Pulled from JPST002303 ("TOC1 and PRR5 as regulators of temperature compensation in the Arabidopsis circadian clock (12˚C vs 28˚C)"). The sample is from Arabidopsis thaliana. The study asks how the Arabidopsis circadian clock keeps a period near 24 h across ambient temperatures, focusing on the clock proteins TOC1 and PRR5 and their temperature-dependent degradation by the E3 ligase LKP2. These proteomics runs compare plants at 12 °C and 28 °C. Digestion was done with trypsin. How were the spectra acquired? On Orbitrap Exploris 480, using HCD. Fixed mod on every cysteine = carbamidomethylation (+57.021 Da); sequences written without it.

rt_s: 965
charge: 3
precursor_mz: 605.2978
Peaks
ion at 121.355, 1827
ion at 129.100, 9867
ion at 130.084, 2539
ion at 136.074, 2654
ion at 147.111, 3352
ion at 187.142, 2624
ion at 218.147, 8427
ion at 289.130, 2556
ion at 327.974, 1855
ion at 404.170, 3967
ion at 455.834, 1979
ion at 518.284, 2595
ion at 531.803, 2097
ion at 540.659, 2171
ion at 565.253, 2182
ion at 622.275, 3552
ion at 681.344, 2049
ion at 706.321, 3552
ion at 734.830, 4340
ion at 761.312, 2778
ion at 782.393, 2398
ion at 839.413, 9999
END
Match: CKANSEATLGTYKGDAK
ID confidence: 99%
Molecular formula: C75H124N22O28S | Theoretical neutral mass: 1812.8676 Da | Error: +2.2 ppm | Precursor neutral mass: 1812.872 Da
Marked peaks:
  147.111 y1
  218.147 y2
  518.284 y5
  681.344 y6
  782.393 y7
  839.413 y8
  289.130 b2
  761.312 b7
  129.100 y1-H2O
  130.084 y1-NH3
  136.074 imm(Y)